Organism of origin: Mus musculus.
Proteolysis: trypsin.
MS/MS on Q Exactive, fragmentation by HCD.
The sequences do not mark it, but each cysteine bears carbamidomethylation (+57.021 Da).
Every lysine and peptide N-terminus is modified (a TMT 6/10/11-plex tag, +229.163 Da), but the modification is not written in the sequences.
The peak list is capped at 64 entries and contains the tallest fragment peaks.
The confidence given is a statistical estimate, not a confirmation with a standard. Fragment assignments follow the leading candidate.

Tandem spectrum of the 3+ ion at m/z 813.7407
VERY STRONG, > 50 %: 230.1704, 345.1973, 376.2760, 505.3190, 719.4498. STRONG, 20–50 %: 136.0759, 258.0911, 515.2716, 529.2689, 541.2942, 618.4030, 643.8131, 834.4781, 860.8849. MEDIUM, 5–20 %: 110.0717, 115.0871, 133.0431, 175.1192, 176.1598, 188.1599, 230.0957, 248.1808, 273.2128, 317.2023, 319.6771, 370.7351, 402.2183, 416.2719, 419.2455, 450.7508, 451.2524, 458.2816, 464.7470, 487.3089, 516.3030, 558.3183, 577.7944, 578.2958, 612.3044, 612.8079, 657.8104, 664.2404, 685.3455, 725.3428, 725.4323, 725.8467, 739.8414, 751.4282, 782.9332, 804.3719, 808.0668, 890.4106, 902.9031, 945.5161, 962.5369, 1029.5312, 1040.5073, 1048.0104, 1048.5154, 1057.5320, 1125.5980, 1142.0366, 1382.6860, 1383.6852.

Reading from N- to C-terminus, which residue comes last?
It is lysine (K).

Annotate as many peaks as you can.
376.2760 y1
505.3190 y2
618.4030 y3
719.4498 y4
834.4781 y5
962.5369 y6
1125.5980 y7
1382.6860 y9
1048.0104 y15 2+
345.1973 b1
402.2183 b2
558.3183 b3
464.7470 b6 2+
1057.5320 b7
529.2689 b7 2+
577.7944 b8 2+
657.8104 b9 2+
860.8849 b12 2+
487.3089 y2-H2O
945.5161 y6-NH3
541.2942 b3-NH3
319.6771 b4-NH3 2+
751.4282 b5-NH3
1040.5073 b7-NH3
902.9031 b13-NH3 2+
317.2023 a1
1029.5312 a7
808.0668 p-NH3 3+
230.0957 internal PC-CO
258.0911 internal PC
664.2404 internal PCYQD
133.0431 immonium C(cam)
136.0759 immonium Y
230.1704 intact tag
578.2958 b8 2+ iso1
1048.5154 y15 2+ iso1
1383.6852 y9 iso1

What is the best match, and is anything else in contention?
DGRPLCEPCYQDTLEK
Conf.: near certain, 99%

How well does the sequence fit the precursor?
The mass error is +1.1 ppm, as the calculated m/z is 813.7398.